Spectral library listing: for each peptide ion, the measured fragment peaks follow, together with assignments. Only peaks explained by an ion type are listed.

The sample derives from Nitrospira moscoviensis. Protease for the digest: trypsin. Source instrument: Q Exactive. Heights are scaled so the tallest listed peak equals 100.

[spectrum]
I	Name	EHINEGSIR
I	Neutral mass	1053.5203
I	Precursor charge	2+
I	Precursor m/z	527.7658
# mass/charge	Height	ion
86.097	43.5	imm L/I
110.071	47.3	imm H
112.087	8.3	imm R-NH3
175.118	56.5	y1
223.154	14.0	internal HI-CO
249.097	100.0	b2-H2O
251.149	27.8	internal HI
267.107	73.4	b2
358.208	15.3	y3-NH3
362.181	9.0	b3-H2O
380.191	16.5	b3
415.225	12.0	y4-NH3
432.254	24.4	y4
463.241	15.5	y8^2+
561.293	10.5	y5
658.309	10.9	y6-NH3
675.339	71.7	y6
788.424	63.8	y7
Chance of being right: 99%

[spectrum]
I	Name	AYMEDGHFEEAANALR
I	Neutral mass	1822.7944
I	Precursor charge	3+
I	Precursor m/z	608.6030
# mass/charge	Height	ion
136.075	100.0	imm Y
167.092	4.4	internal GH-CO
175.118	20.8	y1
195.087	7.9	internal GH
207.112	74.1	a2
235.107	18.8	b2
310.114	9.7	internal DGH
359.238	4.5	y3
439.158	4.0	internal EDGH
456.257	4.1	y4-NH3
473.285	6.9	y4
544.317	7.9	y5
579.285	9.4	y10^2+
615.357	14.2	y6
665.314	5.7	y12^2+
720.821	6.4	y13-H2O^2+
744.396	15.1	y7
795.357	7.3	y14^2+
795.857	9.7	y14^2+ isotope
873.439	25.8	y8
1020.504	34.8	y9
Chance of being right: 99%

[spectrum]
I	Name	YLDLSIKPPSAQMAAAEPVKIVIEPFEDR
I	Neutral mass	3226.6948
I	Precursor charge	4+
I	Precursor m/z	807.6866
# mass/charge	Height	ion
229.119	16.7	internal LD
242.187	8.4	internal IK
249.160	100.0	a2
277.155	29.1	b2
290.146	15.0	y2
298.141	28.9	internal AEP
316.151	21.7	internal DLS
325.224	18.5	internal PVK
392.182	51.7	b3
438.309	7.6	internal PVKI
537.376	6.0	internal PVKIV
574.289	9.0	b5-H2O
592.297	5.3	b5
623.347	6.4	y10^2+
663.310	61.4	y5
721.406	6.9	y12^2+
792.353	21.0	y6
799.086	7.3	y22^3+
892.487	7.1	y16^2+
905.436	33.3	y7
1004.506	41.9	y8
1117.592	29.8	y9
1149.601	6.7	y21^2+
1198.125	32.8	y22^2+
1245.688	12.4	y10
1441.809	27.3	y12
Chance of being right: 99%

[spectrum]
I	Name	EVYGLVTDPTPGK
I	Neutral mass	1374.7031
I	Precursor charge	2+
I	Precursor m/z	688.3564
# mass/charge	Height	ion
102.055	7.7	a1
129.102	8.3	y1-H2O
130.086	3.6	y1-NH3
136.075	68.9	imm Y
147.112	8.2	y1
171.112	6.6	internal GL
185.164	5.4	internal LV-CO
199.107	5.6	internal PT
201.122	66.5	a2
204.133	10.1	y2
211.107	10.7	b2-H2O
213.159	3.5	internal LV
221.091	11.5	internal YG
229.117	25.3	b2
283.174	8.0	y3-H2O
301.186	100.0	y3
334.174	14.0	internal YGL
374.169	22.0	b3-H2O
402.232	5.9	y4
431.190	23.1	b4-H2O
449.202	4.7	b4
481.275	17.5	y5-H2O
499.285	49.8	y5
544.275	4.1	b5-H2O
614.312	7.4	y6
715.359	20.7	y7
814.428	21.0	y8
927.507	5.7	y9
984.531	14.6	y10
Chance of being right: 99%

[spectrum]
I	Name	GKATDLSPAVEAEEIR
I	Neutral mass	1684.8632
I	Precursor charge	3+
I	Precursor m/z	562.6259
# mass/charge	Height	ion
155.080	17.1	internal AT-H2O
169.097	36.0	b2-NH3
171.112	6.8	internal AV
173.090	11.1	internal AT
175.118	35.0	y1
183.075	6.6	internal EA-H2O
186.123	13.1	b2
201.086	14.9	internal EA
201.122	23.0	internal LS
229.117	12.4	internal DL
259.091	7.8	internal EE
268.164	8.0	internal PAV
271.175	9.6	y2-NH3
288.202	48.5	y2
417.243	28.8	y3
546.286	37.1	y4
586.318	15.0	b6
617.322	63.7	y5
655.342	15.0	b7-H2O
673.348	25.0	b7
728.356	23.8	y6-H2O
746.363	100.0	y6
823.423	6.4	b9-H2O
841.439	45.4	b9
845.431	33.3	y7
916.468	18.8	y8
1013.513	14.6	y9
Chance of being right: 99%

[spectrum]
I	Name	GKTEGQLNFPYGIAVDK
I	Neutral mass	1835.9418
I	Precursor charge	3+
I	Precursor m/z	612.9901
# mass/charge	Height	ion
129.103	100.0	y1-H2O
130.087	19.0	y1-NH3
136.076	35.5	imm Y
143.118	17.3	internal GI-CO
147.113	23.7	y1
169.097	12.1	b2-NH3
171.113	17.9	internal GI
186.088	14.8	internal GQ
186.124	23.6	b2
228.135	14.9	internal LN
233.129	34.7	internal PY-CO
242.150	21.0	internal QL
261.124	17.7	internal PY
262.141	27.9	y2
318.145	24.1	internal PYG
361.211	12.6	y3
431.228	13.4	internal PYGI
431.740	20.7	y8^2+
432.244	39.5	y4
502.268	21.1	internal PYGIA
602.355	48.3	y6
714.382	10.5	b7
765.413	45.0	y7
828.426	27.5	b8
862.470	62.6	y8
Chance of being right: 99%